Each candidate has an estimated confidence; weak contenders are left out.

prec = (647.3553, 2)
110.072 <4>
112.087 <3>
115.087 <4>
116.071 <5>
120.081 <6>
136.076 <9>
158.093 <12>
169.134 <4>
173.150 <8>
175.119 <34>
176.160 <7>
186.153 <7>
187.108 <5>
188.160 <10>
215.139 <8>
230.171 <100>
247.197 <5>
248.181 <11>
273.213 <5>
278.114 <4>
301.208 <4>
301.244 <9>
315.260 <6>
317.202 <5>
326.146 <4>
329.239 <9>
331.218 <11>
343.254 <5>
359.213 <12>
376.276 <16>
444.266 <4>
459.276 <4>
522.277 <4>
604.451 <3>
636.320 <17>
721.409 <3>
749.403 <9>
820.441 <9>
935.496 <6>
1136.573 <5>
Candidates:
1. (+229.16)-EYNLALGER (very strong, 99%)
Calculated mass: 1292.6928 Da | Intensity explained: 58% | Backbone bonds with an ion: 6 of 8 | Observed mass: 1292.696 Da | Stretches of unproven order: L6-E8
Labelled peaks: y1+ 175.119 | y8+ 935.496 | b1+ 359.213 | b2+ 522.277 | b3+ 636.320 | b4+ 749.403 | b5+ 820.441 | y1-NH3+ 158.093 | a1+ 331.218 | a4+ 721.409 | R-NH3 immonium 112.087 | Y immonium 136.076 | whole tag 230.171

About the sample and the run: The sample was digested using trypsin. Run on Q Exactive HF, fragmented with HCD.